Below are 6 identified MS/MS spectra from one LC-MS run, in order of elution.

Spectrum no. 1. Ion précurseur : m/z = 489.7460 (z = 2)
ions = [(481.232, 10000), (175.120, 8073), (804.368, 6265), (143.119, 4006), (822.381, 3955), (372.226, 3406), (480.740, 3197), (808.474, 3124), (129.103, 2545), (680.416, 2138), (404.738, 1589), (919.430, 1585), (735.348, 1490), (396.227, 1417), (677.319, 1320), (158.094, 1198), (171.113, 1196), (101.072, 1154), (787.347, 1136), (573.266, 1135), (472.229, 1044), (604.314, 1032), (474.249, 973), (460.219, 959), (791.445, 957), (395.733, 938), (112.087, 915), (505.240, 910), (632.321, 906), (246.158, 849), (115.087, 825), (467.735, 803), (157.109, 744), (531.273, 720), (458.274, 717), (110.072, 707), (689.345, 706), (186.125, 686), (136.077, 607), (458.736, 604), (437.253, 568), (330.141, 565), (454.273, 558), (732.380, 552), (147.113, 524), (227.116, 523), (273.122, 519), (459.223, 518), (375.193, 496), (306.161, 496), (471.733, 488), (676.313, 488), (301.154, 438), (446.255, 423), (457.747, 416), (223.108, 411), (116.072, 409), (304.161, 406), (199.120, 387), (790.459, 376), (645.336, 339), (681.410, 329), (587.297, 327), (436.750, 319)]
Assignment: RSMVGTGDR
Posterior probability: 99%
Formula: C37H67N15O14S
Calculated monoisotopic mass: 977.4713 Da
Cleavages seen: 8 of 8
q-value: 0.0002
Order not fixed by the main ion series: none
Fragment assignments:
  112.087 immonium R-NH3
  157.109 y1-H2O
  158.094 y1-NH3
  175.120 y1
  227.116 b2-NH3
  273.122 y2-NH3
  330.141 y3-NH3
  446.255 a4
  474.249 b4
  480.740 prec-H2O++
  481.232 prec-NH3++
  505.240 y5
  531.273 b5
  604.314 y6
  632.321 b6
  689.345 b7
  735.348 y7
  787.347 b8-NH3
  804.368 b8
  822.381 y8

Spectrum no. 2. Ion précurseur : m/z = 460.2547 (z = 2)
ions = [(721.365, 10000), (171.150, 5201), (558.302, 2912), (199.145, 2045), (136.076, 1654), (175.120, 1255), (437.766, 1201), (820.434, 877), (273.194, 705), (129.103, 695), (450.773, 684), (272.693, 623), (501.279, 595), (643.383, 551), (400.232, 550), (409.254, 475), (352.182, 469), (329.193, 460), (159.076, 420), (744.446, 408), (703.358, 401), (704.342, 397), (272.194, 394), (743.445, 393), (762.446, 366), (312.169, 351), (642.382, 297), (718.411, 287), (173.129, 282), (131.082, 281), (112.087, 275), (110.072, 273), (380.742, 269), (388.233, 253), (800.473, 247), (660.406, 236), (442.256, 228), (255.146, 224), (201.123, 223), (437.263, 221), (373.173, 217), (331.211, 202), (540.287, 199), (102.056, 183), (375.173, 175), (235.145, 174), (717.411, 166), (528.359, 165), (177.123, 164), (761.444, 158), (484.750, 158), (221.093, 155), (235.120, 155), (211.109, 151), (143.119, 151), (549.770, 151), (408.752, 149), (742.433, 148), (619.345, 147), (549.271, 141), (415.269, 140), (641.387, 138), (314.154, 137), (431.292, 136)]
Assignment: VVYGTAGPR
Posterior probability: 99%
Formula: C41H66N12O12
Calculated monoisotopic mass: 918.4923 Da
Cleavages seen: 7 of 8
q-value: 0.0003
Order not fixed by the main ion series: G7-P8
Fragment assignments:
  112.087 immonium R-NH3
  131.082 int(GT-CO)
  136.076 immonium Y
  159.076 int(GT)
  171.150 a2
  175.120 y1
  199.145 b2
  221.093 int(YG)
  255.146 y2-NH3
  312.169 y3-NH3
  329.193 y3
  352.182 y7-H2O++
  400.232 y4
  501.279 y5
  540.287 y6-H2O
  558.302 y6
  703.358 y7-H2O
  704.342 y7-NH3
  721.365 y7
  820.434 y8

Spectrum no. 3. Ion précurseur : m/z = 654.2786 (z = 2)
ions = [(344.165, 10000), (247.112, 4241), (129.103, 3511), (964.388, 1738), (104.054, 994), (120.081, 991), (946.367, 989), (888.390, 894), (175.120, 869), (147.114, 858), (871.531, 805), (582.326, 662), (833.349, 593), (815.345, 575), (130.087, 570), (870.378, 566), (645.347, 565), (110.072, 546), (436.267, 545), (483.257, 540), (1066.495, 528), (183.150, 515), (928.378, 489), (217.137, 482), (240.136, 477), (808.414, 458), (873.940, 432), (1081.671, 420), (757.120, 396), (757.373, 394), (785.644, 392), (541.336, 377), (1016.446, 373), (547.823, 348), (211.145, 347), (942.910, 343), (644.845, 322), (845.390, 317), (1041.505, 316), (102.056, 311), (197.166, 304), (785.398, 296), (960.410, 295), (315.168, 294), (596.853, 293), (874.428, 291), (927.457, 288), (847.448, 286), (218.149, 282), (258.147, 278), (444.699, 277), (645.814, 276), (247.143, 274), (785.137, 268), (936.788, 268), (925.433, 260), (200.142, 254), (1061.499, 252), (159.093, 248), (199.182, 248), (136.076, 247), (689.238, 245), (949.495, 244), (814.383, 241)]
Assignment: EKDTGMGGGMPPM
Posterior probability: 90%
Formula: C52H86N14O19S3
Calculated monoisotopic mass: 1306.5356 Da
Cleavages seen: 4 of 12
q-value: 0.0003
Order not fixed by the main ion series: E1-K2, D3-G9, P12-M13
Fragment assignments:
  102.056 a1
  104.054 immonium M
  240.136 b2-H2O
  247.112 y2
  258.147 b2
  344.165 y3
  815.345 b9-H2O
  833.349 b9
  964.388 b10

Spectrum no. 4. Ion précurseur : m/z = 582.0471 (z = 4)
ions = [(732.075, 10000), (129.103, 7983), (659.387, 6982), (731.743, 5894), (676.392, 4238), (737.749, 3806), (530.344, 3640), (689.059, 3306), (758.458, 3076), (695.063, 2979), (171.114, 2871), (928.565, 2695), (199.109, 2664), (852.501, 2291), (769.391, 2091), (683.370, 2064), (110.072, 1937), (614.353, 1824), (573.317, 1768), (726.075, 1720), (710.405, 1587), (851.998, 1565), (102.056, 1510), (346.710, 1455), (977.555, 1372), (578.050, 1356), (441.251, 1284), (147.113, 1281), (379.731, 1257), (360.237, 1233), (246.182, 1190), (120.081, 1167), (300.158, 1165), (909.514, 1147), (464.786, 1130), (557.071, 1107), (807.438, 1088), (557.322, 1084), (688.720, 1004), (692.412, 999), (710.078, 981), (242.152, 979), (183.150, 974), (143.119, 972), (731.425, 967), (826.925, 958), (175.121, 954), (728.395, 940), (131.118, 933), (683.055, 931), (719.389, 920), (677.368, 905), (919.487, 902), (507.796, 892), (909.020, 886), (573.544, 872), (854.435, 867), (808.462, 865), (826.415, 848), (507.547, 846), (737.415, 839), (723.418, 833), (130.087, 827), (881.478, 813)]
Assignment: KALMETNGDMEKAVDFLREK
Posterior probability: 90%
Formula: C99H165N27O33S2
Calculated monoisotopic mass: 2324.1505 Da
Cleavages seen: 8 of 19
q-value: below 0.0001
Order not fixed by the main ion series: K1-E5, G8-D9, M10-K12, A13-V14, F16-E19
Fragment assignments:
  102.056 immonium E
  120.081 immonium F
  129.103 y1-H2O
  130.087 y1-NH3
  147.113 y1
  346.710 y5++
  573.317 b5
  683.370 y11++
  692.412 y5
  769.391 y13++
  807.438 y6
  826.415 y14++
  977.555 y8

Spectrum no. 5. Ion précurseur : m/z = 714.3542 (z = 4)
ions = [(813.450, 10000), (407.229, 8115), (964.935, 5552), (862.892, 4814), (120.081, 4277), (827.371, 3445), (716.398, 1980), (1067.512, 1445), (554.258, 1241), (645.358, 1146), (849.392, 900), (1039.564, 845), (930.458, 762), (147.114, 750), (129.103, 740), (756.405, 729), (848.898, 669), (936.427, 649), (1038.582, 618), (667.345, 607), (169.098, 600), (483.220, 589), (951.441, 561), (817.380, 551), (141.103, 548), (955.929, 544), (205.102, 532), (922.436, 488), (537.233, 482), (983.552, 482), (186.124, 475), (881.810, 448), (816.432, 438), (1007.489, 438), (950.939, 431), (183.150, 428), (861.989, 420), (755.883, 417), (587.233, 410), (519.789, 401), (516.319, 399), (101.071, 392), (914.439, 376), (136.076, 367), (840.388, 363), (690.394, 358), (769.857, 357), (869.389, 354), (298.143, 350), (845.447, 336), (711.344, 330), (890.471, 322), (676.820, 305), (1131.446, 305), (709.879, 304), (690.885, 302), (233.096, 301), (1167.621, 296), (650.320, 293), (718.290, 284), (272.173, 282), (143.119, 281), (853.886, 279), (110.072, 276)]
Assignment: TMQGYHVLHPMGWDAFGLPAENAAIK
Posterior probability: 99%
Formula: C130H192N34O35S2
Calculated monoisotopic mass: 2853.3731 Da
Cleavages seen: 14 of 25
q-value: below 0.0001
Order not fixed by the main ion series: T1-M2, Q3-L8, P10-G12, N22-I25
Fragment assignments:
  101.071 immonium Q
  110.072 immonium H
  120.081 immonium F
  129.103 y1-H2O
  136.076 immonium Y
  141.103 int(PA-CO)
  147.114 y1
  169.098 int(PA)
  205.102 a2
  233.096 b2
  298.143 int(PAE)
  407.229 y8++
  483.220 int(PAENA)
  516.319 y5
  554.258 int(PAENAA)
  587.233 int(PMGWD)
  645.358 y6
  676.820 b12++
  716.398 y7
  769.857 b13++
  813.450 y8
  827.371 b14++
  853.886 b15-H2O++
  862.892 b15++
  930.458 b8
  936.427 b16++
  955.929 b17-H2O++
  964.935 b17++
  983.552 y10
  1067.512 b9

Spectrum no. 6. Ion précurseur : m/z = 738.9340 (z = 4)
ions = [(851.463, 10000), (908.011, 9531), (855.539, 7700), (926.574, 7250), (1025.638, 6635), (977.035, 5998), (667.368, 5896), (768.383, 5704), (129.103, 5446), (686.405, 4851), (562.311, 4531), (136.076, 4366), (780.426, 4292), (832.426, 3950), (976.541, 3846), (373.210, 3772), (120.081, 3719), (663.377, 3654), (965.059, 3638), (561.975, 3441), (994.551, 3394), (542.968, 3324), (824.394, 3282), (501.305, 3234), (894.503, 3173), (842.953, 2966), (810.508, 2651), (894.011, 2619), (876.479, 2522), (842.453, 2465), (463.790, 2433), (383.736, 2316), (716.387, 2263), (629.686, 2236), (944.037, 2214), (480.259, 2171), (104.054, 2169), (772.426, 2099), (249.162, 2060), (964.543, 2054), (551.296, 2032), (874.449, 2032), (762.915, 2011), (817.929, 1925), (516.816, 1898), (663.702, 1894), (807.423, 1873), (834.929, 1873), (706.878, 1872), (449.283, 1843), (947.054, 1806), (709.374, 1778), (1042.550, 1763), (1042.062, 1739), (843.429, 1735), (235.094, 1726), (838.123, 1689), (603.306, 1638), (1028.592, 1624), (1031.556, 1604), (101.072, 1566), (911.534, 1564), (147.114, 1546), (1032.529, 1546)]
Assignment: RSLLDKALYASDPLTGLIVAGALIKPEK
Posterior probability: 90%
Formula: C135H230N34O39
Calculated monoisotopic mass: 2951.7059 Da
Cleavages seen: 13 of 27
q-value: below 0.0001
Order not fixed by the main ion series: R1-L8, S11-D12, P13-L14, T15-G16, G21-I24, P26-E27
Fragment assignments:
  129.103 y1-H2O
  136.076 immonium Y
  147.114 y1
  373.210 y3
  383.736 b7-H2O++
  449.283 b8++
  463.790 y9++
  501.305 y4
  667.368 b12++
  706.878 b13-H2O++
  772.426 b14++
  810.508 y16++
  842.453 b16-H2O++
  842.953 b16-NH3++
  851.463 b16++
  855.539 y8
  908.011 b17++
  911.534 y18++
  926.574 y9
  947.054 y19++
  964.543 b18++
  1025.638 y10
  1028.592 y20++

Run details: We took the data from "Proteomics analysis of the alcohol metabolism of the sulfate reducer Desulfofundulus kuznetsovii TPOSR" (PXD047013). The sample was sourced from Desulfofundulus sp. TPOSR. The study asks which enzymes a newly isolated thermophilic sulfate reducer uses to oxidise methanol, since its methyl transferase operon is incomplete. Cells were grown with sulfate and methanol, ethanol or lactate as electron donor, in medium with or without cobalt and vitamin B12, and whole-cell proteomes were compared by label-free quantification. The sample: strain: TPOSR (DSM 110707); genome: GCF_011393055.1; material: cells; treatment: lactate (20 mM) as electron donor; time: mid-exponential phase. Protease for the digest: trypsin. The mass spectrometer used was Orbitrap Exploris 480, with HCD as the fragmentation method.